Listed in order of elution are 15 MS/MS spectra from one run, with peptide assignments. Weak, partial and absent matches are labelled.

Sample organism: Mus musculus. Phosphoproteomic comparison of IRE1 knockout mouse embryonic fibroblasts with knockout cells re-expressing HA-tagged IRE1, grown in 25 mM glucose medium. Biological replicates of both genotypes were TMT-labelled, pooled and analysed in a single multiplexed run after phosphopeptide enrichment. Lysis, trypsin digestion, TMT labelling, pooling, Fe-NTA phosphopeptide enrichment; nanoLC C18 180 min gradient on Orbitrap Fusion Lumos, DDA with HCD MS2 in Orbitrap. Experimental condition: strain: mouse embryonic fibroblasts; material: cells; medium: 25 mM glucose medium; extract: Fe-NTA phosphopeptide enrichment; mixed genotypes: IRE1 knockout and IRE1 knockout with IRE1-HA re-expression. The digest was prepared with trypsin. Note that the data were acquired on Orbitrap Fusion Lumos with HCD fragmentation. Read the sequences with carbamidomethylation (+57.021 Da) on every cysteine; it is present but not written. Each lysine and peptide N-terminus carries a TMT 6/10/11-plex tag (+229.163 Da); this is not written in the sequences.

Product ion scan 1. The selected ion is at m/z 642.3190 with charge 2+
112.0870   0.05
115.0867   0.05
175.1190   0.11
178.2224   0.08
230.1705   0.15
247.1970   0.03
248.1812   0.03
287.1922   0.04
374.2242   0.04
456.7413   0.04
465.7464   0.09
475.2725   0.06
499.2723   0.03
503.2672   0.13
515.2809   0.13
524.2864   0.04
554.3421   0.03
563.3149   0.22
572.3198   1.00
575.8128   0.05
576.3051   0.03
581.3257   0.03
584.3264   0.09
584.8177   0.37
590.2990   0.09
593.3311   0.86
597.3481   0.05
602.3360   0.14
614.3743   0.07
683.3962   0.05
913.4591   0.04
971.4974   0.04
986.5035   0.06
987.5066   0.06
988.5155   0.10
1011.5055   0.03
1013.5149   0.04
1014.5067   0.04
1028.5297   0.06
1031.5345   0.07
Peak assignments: 175.1190 = y1 +R; 614.3743 = y5; 287.1922 = b1 +G; 374.2242 = b2 +S; 503.2672 = b3 +E; 597.3481 = y5-NH3; 683.3962 = y6-H3PO4; 456.7413 = b7-H3PO4++; 475.2725 = a3; 593.3311 = parent-H3PO4++; 112.0870 = imm. R-NH3; 230.1705 = intact tag
Assignment: GSES[Phospho]PSRVR
Estimated probability: 95%
Mods: phosphorylation on S4 | Chemical formula: C46[13C]4H88N16[15N]O20P | Monoisotopic mass: 1282.6234 Da | Neutral mass: 1282.623 Da | Residues whose order the peaks leave open: P5-V8

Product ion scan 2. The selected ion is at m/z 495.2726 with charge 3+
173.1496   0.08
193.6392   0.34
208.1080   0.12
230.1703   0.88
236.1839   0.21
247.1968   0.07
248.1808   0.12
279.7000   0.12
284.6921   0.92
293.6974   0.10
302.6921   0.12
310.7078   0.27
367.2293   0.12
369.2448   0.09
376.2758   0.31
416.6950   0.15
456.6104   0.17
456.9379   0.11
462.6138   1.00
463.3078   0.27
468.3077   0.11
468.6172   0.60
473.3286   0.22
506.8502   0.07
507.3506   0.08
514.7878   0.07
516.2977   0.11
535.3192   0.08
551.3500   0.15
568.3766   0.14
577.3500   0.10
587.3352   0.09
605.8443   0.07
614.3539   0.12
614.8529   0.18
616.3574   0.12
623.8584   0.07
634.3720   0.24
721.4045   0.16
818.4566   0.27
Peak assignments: 376.2758 = y1 +K; 463.3078 = y2 +S; 577.3500 = y3 +N; 634.3720 = y4 +G; 721.4045 = y5 +S; 818.4566 = y6 +P; 193.6392 = b1++ +R; 616.3574 = y4-H2O; 568.3766 = b3-H3PO4; 284.6921 = b3-H3PO4++; 462.6138 = parent-H3PO4+++; 230.1703 = intact tag
Assignment: RLS[Phospho]PSGNSK
Estimated probability: 99%
Mods: phosphorylation on S3 | Chemical formula: C54[13C]8H109N16[15N]2O21P | Monoisotopic mass: 1482.7961 Da | Neutral mass: 1482.796 Da | Residues whose order the peaks leave open: L2-S3

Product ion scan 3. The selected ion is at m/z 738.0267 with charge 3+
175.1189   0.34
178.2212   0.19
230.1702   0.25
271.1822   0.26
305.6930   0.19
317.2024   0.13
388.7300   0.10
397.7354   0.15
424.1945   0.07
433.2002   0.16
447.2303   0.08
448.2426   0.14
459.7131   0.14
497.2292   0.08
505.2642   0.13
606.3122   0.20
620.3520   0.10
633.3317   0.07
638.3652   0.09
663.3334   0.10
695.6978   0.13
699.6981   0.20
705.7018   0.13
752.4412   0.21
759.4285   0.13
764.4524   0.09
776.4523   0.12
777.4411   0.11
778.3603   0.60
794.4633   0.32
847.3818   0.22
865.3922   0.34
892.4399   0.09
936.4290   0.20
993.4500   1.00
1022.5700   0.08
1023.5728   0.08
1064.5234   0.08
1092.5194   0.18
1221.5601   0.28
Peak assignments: 175.1189 = y1 +R; 271.1822 = y4++ +PLR; 892.4399 = y7 +PSS[Phospho]; 317.2024 = b1 +S; 448.2426 = b2 +M; 505.2642 = b3 +G; 606.3122 = b4 +T; 663.3334 = b5 +G; 778.3603 = b6 +D; 865.3922 = b7 +S; 936.4290 = b8 +A; 993.4500 = b9 +G; 1092.5194 = b10 +V; 1221.5601 = b11 +E; 305.6930 = y5-H3PO4++; 794.4633 = y7-H3PO4; 397.7354 = y7-H3PO4++; 1022.5700 = y9-H3PO4; 847.3818 = b7-H2O; 1064.5234 = a10; 230.1702 = intact tag; 1023.5728 = y9-H3PO4 isotope
Assignment: SMGTGDSAGVEVPSS[Phospho]PLRR
Estimated probability: 90%
Runners-up: SMGTGDSAGVEVPS[Phospho]SPLRR [10%]
Mods: phosphorylation on S15 | Chemical formula: C85[13C]4H152N26[15N]O34PS | Monoisotopic mass: 2211.0558 Da | Neutral mass: 2211.058 Da | Residues whose order the peaks leave open: P13-S15, P16-R18

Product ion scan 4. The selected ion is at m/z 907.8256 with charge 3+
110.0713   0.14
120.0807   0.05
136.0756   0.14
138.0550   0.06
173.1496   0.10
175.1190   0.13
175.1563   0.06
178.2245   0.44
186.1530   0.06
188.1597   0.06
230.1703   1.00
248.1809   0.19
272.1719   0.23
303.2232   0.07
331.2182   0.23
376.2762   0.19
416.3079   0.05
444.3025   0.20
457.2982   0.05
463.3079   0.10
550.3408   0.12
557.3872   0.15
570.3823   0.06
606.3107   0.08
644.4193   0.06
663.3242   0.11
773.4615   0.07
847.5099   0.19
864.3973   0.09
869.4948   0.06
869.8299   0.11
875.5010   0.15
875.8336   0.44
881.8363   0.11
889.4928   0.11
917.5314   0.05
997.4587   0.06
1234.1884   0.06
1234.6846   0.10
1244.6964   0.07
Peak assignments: 376.2762 = y1 +K; 463.3079 = y2 +S; 550.3408 = y3 +S; 847.5099 = y6 +PSL; 331.2182 = b1 +T; 444.3025 = b2 +L; 557.3872 = b3 +L; 644.4193 = b4 +S; 773.4615 = b5 +E; 303.2232 = a1; 416.3079 = a2; 230.1703 = intact tag
Assignment: TLLSETSSQSSKS[Phospho]PSLSSK
Estimated probability: 45%
Runners-up: TLLSETSS[Phospho]QSSKSPSLSSK [15%]; TLLSETS[Phospho]SQSSKSPSLSSK [15%]; TLLSETSSQSS[Phospho]KSPSLSSK [10%]
Neutral mass: 2720.455 Da

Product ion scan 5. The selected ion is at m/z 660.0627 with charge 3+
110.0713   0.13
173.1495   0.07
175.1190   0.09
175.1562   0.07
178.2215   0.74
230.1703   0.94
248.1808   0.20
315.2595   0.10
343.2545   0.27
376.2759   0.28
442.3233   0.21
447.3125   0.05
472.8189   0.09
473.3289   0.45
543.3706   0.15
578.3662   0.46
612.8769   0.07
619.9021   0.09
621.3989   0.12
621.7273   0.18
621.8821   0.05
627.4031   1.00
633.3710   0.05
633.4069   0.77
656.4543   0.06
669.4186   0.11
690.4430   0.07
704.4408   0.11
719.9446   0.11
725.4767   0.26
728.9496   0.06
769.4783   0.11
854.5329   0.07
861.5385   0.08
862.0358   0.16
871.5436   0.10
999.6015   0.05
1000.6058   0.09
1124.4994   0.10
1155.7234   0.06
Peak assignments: 376.2759 = y1 +K; 473.3289 = y2 +P; 472.8189 = y4++ +NK; 1155.7234 = y6 +PN; 578.3662 = y6++; 343.2545 = b1 +L; 442.3233 = b2 +V; 543.3706 = b3 +T; 656.4543 = b4 +I; 612.8769 = y7-H3PO4++; 669.4186 = y8-H3PO4++; 719.9446 = y9-H3PO4++; 769.4783 = y10-H3PO4++; 725.4767 = b5-H3PO4; 704.4408 = b9-H3PO4++; 315.2595 = a1; 627.4031 = parent-H3PO4+++; 230.1703 = intact tag
Assignment: LVTIS[Phospho]PNNKPK
Estimated probability: 99%
Mods: phosphorylation on S5 | Chemical formula: C78[13C]12H156N18[15N]3O25P | Monoisotopic mass: 1977.1632 Da | Neutral mass: 1977.166 Da | Residues whose order the peaks leave open: P6-N7, N8-K9

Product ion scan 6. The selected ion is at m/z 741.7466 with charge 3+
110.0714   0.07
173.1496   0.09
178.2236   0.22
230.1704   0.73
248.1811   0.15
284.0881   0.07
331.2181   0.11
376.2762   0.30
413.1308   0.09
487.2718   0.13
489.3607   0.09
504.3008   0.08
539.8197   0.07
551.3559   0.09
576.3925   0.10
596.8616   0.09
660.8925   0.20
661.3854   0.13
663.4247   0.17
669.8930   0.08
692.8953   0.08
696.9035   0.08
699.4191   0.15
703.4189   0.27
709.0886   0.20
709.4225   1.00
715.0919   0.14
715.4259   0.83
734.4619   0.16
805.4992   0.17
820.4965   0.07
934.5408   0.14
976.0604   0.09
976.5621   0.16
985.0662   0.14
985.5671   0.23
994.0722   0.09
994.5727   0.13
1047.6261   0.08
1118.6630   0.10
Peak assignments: 376.2762 = y1 +K; 489.3607 = y2 +L; 576.3925 = y3 +S; 663.4247 = y4 +S; 734.4619 = y5 +A; 805.4992 = y6 +A; 934.5408 = y7 +E; 1047.6261 = y8 +I; 1118.6630 = y9 +A; 331.2181 = b1 +T; 487.2718 = b3-H3PO4; 504.3008 = b5-H3PO4++; 539.8197 = b6-H3PO4++; 709.0886 = parent-H3PO4+++; 230.1704 = intact tag
Assignment: TSS[Phospho]YKAIEAASSLK
Estimated probability: 50%
Runners-up: TS[Phospho]SYKAIEAASSLK [45%]
Neutral mass: 2222.218 Da

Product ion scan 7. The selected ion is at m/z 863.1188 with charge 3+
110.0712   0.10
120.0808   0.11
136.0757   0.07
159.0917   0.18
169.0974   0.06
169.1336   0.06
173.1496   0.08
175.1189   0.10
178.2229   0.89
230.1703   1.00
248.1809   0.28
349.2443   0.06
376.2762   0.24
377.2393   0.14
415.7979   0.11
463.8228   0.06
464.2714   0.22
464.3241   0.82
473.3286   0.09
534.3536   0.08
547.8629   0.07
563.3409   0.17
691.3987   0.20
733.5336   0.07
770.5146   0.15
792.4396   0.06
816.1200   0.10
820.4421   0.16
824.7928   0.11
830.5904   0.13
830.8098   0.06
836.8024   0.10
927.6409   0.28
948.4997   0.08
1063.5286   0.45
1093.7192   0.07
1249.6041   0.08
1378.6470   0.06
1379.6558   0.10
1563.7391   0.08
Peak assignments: 376.2762 = y1 +K; 733.5336 = y2 +K; 830.5904 = y3 +P; 415.7979 = y3++; 927.6409 = y4 +P; 464.3241 = y4++; 377.2393 = b1 +F; 464.2714 = b2 +S; 563.3409 = b3 +V; 691.3987 = b4 +Q; 820.4421 = b5 +E; 948.4997 = b6 +Q; 1063.5286 = b7 +D; 1249.6041 = b8 +W; 1378.6470 = b9 +E; 349.2443 = a1; 120.0808 = imm. F; 159.0917 = imm. W; 230.1703 = intact tag
Assignment: FSVQEQDWETT[Phospho]PPKK
Estimated probability: 85%
Runners-up: FSVQEQDWET[Phospho]TPPKK [15%]
Mods: phosphorylation on T11 | Chemical formula: C106[13C]12H183N23[15N]3O36P | Monoisotopic mass: 2586.3340 Da | Neutral mass: 2586.335 Da | Residues whose order the peaks leave open: T10-T11

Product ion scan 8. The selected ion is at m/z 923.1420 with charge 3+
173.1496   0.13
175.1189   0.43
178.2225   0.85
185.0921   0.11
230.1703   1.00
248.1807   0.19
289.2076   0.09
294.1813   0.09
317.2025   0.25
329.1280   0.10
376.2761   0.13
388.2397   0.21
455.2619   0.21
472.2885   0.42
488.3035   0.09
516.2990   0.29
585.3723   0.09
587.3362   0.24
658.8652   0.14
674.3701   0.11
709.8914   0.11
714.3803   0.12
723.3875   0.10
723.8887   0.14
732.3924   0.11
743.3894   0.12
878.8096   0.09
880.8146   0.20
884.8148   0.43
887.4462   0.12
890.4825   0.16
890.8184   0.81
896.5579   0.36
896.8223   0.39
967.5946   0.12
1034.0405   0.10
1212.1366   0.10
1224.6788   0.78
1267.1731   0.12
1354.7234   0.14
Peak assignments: 175.1189 = y1 +R; 472.2885 = y4 +PSI; 585.3723 = y5 +I; 896.5579 = y8 +PLT; 967.5946 = y9 +A; 1224.6788 = y11 +PC; 317.2025 = b1 +S; 388.2397 = b2 +A; 516.2990 = b3 +Q; 587.3362 = b4 +A; 674.3701 = b5 +S; 455.2619 = y4-NH3; 743.3894 = b6-H3PO4; 658.8652 = b9-H3PO4++; 723.3875 = b10-H3PO4++; 887.4462 = b13-H3PO4++; 289.2076 = a1; 488.3035 = a3; 890.4825 = parent-H3PO4+++; 185.0921 = int PS; 329.1280 = int PCA; 230.1703 = intact tag; 723.8887 = b10-H3PO4++ isotope
Assignment: SAQASS[Phospho]SEKEPCAPLTIPSIR
Estimated probability: 70%
Runners-up: SAQASSS[Phospho]EKEPCAPLTIPSIR [25%]; SAQAS[Phospho]SSEKEPCAPLTIPSIR [5%]
Neutral mass: 2766.404 Da

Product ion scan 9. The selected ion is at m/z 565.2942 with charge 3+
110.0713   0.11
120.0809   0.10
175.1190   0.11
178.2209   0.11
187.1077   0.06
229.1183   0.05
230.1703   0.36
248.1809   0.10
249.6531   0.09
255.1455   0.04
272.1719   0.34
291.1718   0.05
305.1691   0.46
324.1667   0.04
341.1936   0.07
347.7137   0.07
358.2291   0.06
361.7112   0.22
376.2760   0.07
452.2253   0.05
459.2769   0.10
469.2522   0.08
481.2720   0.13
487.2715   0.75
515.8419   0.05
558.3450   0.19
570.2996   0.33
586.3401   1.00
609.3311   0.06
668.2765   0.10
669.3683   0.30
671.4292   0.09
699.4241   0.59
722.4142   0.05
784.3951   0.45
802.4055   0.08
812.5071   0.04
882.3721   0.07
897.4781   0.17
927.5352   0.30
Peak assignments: 175.1190 = y1 +R; 272.1719 = y2 +P; 668.2765 = y5 +TQS[Phospho]; 882.3721 = y7 +DV; 358.2291 = b2 +AG; 487.2715 = b3 +E; 586.3401 = b4 +V; 699.4241 = b5 +L; 812.5071 = b6 +L; 927.5352 = b7 +D; 255.1455 = y2-NH3; 341.1936 = y3-H3PO4; 570.2996 = y5-H3PO4; 669.3683 = y6-H3PO4; 784.3951 = y7-H3PO4; 897.4781 = y8-H3PO4; 459.2769 = a3; 558.3450 = a4; 671.4292 = a5; 229.1183 = int EV; 230.1703 = intact tag
Assignment: AGEVLLDVTQS[Phospho]PR
Estimated probability: 99%
Mods: phosphorylation on S11 | Chemical formula: C67[13C]4H122N18[15N]O26P | Monoisotopic mass: 1692.8651 Da | Neutral mass: 1692.861 Da | Residues whose order the peaks leave open: A1-G2, T9-S11

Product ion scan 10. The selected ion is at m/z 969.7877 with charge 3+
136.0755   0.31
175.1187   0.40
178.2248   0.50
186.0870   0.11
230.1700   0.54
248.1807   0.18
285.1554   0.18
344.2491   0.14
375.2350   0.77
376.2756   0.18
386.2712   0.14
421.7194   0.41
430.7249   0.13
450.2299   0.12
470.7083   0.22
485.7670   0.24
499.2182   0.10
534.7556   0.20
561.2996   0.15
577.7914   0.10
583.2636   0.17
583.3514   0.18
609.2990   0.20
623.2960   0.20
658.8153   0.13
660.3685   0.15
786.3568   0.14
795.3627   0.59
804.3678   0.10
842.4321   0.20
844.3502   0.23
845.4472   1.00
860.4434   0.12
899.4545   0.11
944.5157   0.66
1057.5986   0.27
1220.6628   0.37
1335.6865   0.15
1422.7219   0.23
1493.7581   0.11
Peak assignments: 175.1187 = y1 +R; 375.2350 = y3 +SL; 561.2996 = y5 +AD; 660.3685 = y6 +V; 845.4472 = y8 +GQ; 944.5157 = y9 +V; 1057.5986 = y10 +L; 1220.6628 = y11 +Y; 1335.6865 = y12 +D; 1422.7219 = y13 +S; 1493.7581 = y14 +A; 386.2712 = b1 +R; 470.7083 = b6++; 499.2182 = b7++ +G; 844.3502 = b14++; 583.3514 = b3-H3PO4; 842.4321 = b6-H3PO4; 421.7194 = b6-H3PO4++; 899.4545 = b7-H3PO4; 450.2299 = b7-H3PO4++; 583.2636 = b9-H2O++; 623.2960 = b10-H3PO4++; 658.8153 = b11-H3PO4++; 795.3627 = b14-H3PO4++; 186.0870 = int GQ; 285.1554 = int VGQ; 136.0755 = imm. Y; 230.1700 = intact tag
Assignment: RQS[Phospho]SGDGVSCAASDYLVGQVADSLR
Estimated probability: 70%
Runners-up: RQSS[Phospho]GDGVSCAASDYLVGQVADSLR [30%]
Neutral mass: 2906.341 Da

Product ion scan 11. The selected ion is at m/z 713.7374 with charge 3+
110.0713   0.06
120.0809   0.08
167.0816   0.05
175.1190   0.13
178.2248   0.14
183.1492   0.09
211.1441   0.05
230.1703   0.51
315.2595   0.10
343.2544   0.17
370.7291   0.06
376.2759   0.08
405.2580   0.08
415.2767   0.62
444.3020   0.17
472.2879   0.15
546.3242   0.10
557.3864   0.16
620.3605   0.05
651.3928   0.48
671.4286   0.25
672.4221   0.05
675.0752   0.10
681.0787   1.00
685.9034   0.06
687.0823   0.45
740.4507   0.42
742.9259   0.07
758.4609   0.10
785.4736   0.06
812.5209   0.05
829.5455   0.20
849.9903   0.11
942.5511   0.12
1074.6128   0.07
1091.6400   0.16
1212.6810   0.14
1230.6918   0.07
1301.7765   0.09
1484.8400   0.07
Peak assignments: 175.1190 = y1 +R; 472.2879 = y4 +PLS; 829.5455 = y5 +K; 415.2767 = y5++; 1091.6400 = y7 +FD; 546.3242 = y7++; 1301.7765 = y9 +PI; 651.3928 = y9++; 343.2544 = b1 +L; 444.3020 = b2 +T; 557.3864 = b3 +L; 671.4286 = b4 +N; 812.5209 = y5-NH3; 1074.6128 = y7-NH3; 685.9034 = y10-H3PO4++; 1484.8400 = y11-H3PO4; 742.9259 = y11-H3PO4++; 849.9903 = y13-H3PO4++; 740.4507 = b5-H3PO4; 1212.6810 = b9-H3PO4; 785.4736 = b10-H3PO4++; 315.2595 = a1; 681.0787 = parent-H3PO4+++; 183.1492 = int PI-CO; 211.1441 = int PI; 620.3605 = int FDK; 120.0809 = imm. F; 230.1703 = intact tag
Assignment: LTLNS[Phospho]PIFDKPLSR
Estimated probability: 99%
Mods: phosphorylation on S5 | Chemical formula: C89[13C]8H162N21[15N]2O28P | Monoisotopic mass: 2138.1906 Da | Neutral mass: 2138.190 Da | Residues whose order the peaks leave open: P6-I7, F8-D9, P11-S13

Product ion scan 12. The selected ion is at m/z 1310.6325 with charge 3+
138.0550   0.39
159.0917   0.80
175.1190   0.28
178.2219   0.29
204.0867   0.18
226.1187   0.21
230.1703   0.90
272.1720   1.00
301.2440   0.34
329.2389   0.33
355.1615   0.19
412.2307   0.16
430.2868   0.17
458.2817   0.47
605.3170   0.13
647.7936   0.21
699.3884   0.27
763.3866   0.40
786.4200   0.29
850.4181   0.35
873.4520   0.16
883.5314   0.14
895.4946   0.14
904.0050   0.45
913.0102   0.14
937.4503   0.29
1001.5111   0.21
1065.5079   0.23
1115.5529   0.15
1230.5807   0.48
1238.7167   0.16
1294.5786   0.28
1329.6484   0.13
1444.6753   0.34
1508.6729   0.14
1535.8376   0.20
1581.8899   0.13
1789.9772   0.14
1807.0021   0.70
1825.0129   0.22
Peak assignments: 175.1190 = y1 +R; 272.1720 = y2 +P; 329.2389 = b1 +V; 458.2817 = b2 +E; 605.3170 = b3 +M[Oxidation]; 763.3866 = b5 +GT; 850.4181 = b6 +S; 937.4503 = b7 +S; 1065.5079 = b8 +Q; 1294.5786 = b10 +ND; 1508.6729 = b12 +VD; 412.2307 = y4-H3PO4; 883.5314 = y6-H3PO4; 1238.7167 = y9-H3PO4; 1581.8899 = y12-H3PO4; 1807.0021 = y14-H3PO4; 904.0050 = y14-H3PO4++; 699.3884 = b5-CH4SO; 786.4200 = b6-CH4SO; 873.4520 = b7-CH4SO; 1001.5111 = b8-CH4SO; 1115.5529 = b9-CH4SO; 1230.5807 = b10-CH4SO; 1329.6484 = b11-CH4SO; 1444.6753 = b12-CH4SO; 301.2440 = a1; 430.2868 = a2; 226.1187 = int PQ; 355.1615 = int PQE; 159.0917 = imm. W; 230.1703 = intact tag
Assignment: VEM[Oxidation]GTSSQNDVDMSWIPQETLNQINKAS[Phospho]PR
Estimated probability: 99%
Mods: oxidation on M3 and phosphorylation on S28 | Chemical formula: C157[13C]8H268N43[15N]2O59PS2 | Monoisotopic mass: 3928.8742 Da | Neutral mass: 3928.876 Da | Residues whose order the peaks leave open: G4-T5, N9-D10, V11-D12, M13-S28

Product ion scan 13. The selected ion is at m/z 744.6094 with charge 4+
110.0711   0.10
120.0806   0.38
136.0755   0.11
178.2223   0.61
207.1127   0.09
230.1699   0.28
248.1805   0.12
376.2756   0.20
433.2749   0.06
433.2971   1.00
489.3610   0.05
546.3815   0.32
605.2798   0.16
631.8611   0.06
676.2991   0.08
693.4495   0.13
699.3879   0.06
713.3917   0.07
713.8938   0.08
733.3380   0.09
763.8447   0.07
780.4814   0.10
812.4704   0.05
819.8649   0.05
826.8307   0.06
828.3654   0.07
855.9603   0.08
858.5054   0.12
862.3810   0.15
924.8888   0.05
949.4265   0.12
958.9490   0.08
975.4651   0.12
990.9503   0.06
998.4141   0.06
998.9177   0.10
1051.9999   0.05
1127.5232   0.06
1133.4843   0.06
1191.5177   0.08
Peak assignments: 376.2756 = y1 +K; 433.2971 = y2 +G; 546.3815 = y3 +L; 693.4495 = y4 +F; 780.4814 = y5 +S; 605.2798 = b3 +MED; 733.3380 = b4 +Q; 862.3810 = b5 +E; 975.4651 = b6 +L; 826.8307 = b11++; 998.4141 = b14++ +TLE; 1191.5177 = b8-H3PO4; 828.3654 = b12-H3PO4++; 924.8888 = b13-H2O++; 949.4265 = b14-H3PO4++; 1133.4843 = b17-NH3++; 110.0711 = imm. H; 120.0806 = imm. F; 230.1699 = intact tag; 998.9177 = b14++ isotope
Assignment: MEDQELM[Oxidation]S[Phospho]PEHTLETVSFLGK
Estimated probability: 98%
Mods: oxidation on M7 and phosphorylation on S8 | Chemical formula: C120[13C]8H206N27[15N]2O45PS2 | Monoisotopic mass: 2974.4111 Da | Neutral mass: 2974.408 Da | Residues whose order the peaks leave open: M1-D3, M7-H11, T12-E14, T15-V16

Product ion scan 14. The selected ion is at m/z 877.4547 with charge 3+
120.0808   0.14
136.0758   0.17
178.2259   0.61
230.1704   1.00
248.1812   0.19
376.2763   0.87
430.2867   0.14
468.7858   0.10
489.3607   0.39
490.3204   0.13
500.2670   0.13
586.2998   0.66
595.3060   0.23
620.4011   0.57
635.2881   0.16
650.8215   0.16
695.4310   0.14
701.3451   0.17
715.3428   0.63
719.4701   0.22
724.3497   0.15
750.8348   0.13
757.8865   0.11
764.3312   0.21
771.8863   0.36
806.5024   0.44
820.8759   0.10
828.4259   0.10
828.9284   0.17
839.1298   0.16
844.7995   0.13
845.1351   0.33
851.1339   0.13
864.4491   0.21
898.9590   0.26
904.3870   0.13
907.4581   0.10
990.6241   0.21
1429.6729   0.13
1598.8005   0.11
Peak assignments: 376.2763 = y1 +K; 489.3607 = y2 +I; 620.4011 = y3 +M; 719.4701 = y4 +V; 806.5024 = y5 +S; 990.6241 = y7 +LA; 635.2881 = b9++; 764.3312 = b11++ +EE; 820.8759 = b12++ +I; 500.2670 = b3-H3PO4; 586.2998 = b9-H3PO4++; 650.8215 = b10-H3PO4++; 1429.6729 = b11-H3PO4; 715.3428 = b11-H3PO4++; 771.8863 = b12-H3PO4++; 828.4259 = b13-H3PO4++; 907.4581 = b15-H3PO4++; 844.7995 = parent-H3PO4+++; 230.1704 = intact tag; 828.9284 = b13-H3PO4++ isotope; 845.1351 = parent-H3PO4+++ isotope
Assignment: SNS[Phospho]GRELTDEEILASVMIK
Estimated probability: 45%
Runners-up: S[Phospho]NSGRELTDEEILASVMIK [40%]; SNSGRELT[Phospho]DEEILASVMIK [15%]
Neutral mass: 2629.342 Da

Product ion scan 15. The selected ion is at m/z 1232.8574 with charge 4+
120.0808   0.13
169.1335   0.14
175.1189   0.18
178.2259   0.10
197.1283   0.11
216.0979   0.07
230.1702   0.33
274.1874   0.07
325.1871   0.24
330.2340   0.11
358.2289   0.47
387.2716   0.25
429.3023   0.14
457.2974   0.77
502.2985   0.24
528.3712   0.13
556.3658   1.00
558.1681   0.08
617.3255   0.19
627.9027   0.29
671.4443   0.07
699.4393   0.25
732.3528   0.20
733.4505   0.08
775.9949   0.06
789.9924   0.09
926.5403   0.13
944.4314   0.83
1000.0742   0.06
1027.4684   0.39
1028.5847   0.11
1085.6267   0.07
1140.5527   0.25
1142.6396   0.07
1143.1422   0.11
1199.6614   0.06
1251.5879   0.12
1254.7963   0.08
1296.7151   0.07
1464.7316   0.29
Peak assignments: 175.1189 = y1 +R; 274.1874 = y2 +V; 387.2716 = y3 +I; 502.2985 = y4 +D; 617.3255 = y5 +D; 732.3528 = y6 +D; 944.4314 = y8 +PD; 1027.4684 = y17++; 358.2289 = b1 +Q; 457.2974 = b2 +V; 556.3658 = b3 +V; 1254.7963 = b7; 627.9027 = b7++; 733.4505 = b9++ +PN; 789.9924 = b10++ +I; 926.5403 = b13++ +SGE; 1000.0742 = b14++ +F; 1028.5847 = b15++ +G; 1142.6396 = b17++ +LD; 1199.6614 = b18++ +N; 1140.5527 = y10-H3PO4; 1464.7316 = y13-H3PO4; 330.2340 = a1; 429.3023 = a2; 528.3712 = a3; 169.1335 = int VP-CO; 197.1283 = int VP; 216.0979 = int SQ; 325.1871 = int PNI; 558.1681 = int PDDDD; 699.4393 = int PPFK; 120.0808 = imm. F; 230.1702 = intact tag; 1143.1422 = b17++ isotope
Assignment: QVVPPFKPNISGEFGLDNFDSQFTNEPVQLT[Phospho]PDDDDIVR
Estimated probability: 99%
Mods: phosphorylation on T31 | Chemical formula: C212[13C]8H334N51[15N]2O73P | Monoisotopic mass: 4927.3999 Da | Neutral mass: 4927.400 Da | Residues whose order the peaks leave open: P4-K7, P8-N9, S11-E13, L16-D17, F19-Q22, F23-T31, P32-D33